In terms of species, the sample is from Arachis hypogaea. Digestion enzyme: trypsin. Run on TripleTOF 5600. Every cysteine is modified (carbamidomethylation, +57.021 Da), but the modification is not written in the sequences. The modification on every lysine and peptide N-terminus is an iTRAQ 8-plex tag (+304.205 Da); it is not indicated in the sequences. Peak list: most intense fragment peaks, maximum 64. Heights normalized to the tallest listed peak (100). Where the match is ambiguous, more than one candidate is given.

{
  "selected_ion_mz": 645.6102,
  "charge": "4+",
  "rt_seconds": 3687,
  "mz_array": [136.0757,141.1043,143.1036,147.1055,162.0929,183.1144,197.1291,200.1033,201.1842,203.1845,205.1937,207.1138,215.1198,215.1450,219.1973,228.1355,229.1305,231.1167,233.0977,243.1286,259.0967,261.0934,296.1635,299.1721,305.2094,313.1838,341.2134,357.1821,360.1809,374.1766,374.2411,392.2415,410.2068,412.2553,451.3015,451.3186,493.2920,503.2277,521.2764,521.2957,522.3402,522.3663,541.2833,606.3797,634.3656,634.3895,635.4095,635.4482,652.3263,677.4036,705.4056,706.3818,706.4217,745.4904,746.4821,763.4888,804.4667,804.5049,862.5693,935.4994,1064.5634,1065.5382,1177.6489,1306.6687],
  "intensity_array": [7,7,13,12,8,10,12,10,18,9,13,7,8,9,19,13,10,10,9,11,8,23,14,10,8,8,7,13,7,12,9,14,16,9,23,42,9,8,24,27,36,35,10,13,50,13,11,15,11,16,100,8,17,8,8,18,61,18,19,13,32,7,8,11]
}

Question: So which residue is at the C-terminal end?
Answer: K, that is, lysine.

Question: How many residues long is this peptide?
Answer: It has 18 residues.

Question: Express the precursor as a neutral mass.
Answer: The m/z less the proton mass (1.00728), all multiplied by 4, is 2578.412 Da.

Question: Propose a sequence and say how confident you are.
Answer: SELAVMELEVQALVQLAK
Match confidence: very high, 99%

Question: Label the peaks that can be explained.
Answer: y1+ (451.3186), y3+ (635.4482), y4+ (763.4888), y5+ (862.5693), b1+ (392.2415), b2+ (521.2957), b3+ (634.3656), b4+ (705.4056), b5+ (804.4667), b6+ (935.4994), b7+ (1064.5634), b8+ (1177.6489), b9+ (1306.6687), y4-NH3+ (746.4821), a2+ (493.2920), a3+ (606.3797), int(QA) (200.1033), int(VQ) (228.1355), int(VM) (231.1167), int(VQA) (299.1721), int(QAL) (313.1838), int(VQAL) (412.2553), tag ion (305.2094)